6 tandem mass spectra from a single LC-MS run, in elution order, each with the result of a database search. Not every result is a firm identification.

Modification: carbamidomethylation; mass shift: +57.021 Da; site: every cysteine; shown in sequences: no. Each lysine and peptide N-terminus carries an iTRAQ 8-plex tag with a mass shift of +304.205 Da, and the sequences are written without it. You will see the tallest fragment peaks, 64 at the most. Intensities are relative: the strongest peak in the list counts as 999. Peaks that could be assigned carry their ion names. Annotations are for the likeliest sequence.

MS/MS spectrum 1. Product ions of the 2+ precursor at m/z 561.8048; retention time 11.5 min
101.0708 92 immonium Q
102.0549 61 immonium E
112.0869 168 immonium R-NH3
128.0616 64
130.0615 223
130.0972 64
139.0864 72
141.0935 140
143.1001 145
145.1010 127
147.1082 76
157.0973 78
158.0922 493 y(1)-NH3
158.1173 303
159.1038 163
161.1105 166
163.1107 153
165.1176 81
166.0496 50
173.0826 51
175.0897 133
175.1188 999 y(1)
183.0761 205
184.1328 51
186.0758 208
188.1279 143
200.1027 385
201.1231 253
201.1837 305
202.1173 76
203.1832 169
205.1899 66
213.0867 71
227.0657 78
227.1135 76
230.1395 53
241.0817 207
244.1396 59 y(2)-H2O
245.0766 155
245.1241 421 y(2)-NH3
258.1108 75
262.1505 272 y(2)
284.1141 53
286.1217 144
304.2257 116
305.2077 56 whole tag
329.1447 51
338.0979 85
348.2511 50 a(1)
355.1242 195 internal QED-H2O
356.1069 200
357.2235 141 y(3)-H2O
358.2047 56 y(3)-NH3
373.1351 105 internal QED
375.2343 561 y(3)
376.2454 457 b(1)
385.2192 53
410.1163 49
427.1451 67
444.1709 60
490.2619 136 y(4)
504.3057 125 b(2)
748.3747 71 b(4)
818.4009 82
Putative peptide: AQEDISR
Conf.: very likely
PTMs: only the fixed ones | Intensity explained: 45%

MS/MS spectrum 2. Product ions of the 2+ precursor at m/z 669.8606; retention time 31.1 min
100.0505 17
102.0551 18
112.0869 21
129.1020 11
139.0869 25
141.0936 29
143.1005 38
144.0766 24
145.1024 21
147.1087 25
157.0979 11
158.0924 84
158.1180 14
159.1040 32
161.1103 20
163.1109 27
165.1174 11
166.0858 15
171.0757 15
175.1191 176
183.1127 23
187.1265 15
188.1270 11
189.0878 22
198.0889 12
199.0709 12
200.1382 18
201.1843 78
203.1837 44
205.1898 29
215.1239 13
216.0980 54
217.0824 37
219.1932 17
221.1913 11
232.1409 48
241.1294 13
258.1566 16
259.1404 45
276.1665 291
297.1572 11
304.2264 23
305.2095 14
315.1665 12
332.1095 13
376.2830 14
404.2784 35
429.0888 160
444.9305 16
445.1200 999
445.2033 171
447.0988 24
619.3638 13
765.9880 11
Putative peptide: unassigned

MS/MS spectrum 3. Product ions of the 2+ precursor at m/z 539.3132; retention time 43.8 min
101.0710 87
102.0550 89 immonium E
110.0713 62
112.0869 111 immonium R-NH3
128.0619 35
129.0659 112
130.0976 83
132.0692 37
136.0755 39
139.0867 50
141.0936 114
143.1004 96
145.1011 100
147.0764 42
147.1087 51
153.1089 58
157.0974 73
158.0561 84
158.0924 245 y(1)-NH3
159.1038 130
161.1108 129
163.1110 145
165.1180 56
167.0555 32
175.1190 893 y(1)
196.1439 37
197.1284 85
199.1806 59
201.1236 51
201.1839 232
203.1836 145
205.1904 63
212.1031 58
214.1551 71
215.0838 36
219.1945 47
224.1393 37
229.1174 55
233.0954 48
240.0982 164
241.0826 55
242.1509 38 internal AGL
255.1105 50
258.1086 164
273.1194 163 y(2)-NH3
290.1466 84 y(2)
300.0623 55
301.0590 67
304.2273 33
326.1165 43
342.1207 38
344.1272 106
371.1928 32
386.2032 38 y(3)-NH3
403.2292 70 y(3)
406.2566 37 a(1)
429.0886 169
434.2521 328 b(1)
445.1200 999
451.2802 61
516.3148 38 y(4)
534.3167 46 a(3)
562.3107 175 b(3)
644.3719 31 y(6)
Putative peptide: EAGLLDR
Conf.: long shot
Other contenders: EAGLDLR (long shot)

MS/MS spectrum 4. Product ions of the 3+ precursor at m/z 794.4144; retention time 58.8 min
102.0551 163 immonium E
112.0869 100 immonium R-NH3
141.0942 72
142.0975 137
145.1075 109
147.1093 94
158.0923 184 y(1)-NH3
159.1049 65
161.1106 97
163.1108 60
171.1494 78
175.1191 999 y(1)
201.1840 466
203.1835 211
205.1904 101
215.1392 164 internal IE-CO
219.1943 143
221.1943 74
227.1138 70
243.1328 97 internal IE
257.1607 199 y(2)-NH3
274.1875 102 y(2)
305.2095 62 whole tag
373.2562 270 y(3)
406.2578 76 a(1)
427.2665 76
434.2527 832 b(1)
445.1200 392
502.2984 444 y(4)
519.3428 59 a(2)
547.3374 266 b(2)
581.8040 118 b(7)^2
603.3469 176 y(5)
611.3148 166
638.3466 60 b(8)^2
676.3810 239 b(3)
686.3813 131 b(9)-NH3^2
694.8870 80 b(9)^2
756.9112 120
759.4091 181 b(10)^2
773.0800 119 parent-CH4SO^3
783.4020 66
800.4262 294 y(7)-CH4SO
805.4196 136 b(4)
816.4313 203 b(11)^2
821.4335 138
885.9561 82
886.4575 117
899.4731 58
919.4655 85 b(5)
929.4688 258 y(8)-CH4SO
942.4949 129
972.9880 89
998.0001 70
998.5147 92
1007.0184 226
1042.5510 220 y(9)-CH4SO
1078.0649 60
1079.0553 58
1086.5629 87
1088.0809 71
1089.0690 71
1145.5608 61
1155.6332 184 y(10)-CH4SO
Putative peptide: EIEENSRLLENM(ox)TEVVR
Conf.: near certain
PTMs: oxidation on M12 | Intensity explained: 62%

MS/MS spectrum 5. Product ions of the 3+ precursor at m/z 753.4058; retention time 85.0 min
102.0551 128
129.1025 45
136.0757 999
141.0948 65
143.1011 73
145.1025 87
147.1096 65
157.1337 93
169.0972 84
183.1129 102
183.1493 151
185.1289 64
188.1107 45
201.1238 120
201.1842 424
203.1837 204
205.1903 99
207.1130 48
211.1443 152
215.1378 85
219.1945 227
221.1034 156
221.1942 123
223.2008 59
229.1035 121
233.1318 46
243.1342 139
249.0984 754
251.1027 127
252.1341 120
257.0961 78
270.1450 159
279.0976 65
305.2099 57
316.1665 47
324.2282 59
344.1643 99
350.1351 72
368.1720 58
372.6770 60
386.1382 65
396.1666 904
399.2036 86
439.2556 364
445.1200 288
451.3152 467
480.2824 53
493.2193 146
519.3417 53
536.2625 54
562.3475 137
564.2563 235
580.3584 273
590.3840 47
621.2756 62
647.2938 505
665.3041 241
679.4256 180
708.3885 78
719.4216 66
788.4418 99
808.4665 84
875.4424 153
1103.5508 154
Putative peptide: not identified

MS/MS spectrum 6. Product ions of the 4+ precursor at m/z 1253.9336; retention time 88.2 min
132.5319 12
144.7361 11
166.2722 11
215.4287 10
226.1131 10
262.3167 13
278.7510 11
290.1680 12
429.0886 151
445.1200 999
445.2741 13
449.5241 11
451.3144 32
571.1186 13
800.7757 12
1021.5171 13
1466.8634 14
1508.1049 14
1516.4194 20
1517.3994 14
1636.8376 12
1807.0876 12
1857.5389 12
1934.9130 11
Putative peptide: no peptide assigned

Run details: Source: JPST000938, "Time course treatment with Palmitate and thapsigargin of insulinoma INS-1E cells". Sample species: Rattus rattus. Sample conditions: material: INS-1E insulinoma cells; strain: INS-1E. Protease for the digest: trypsin. Fragmentation by HCD; spectra measured on LTQ Orbitrap Velos.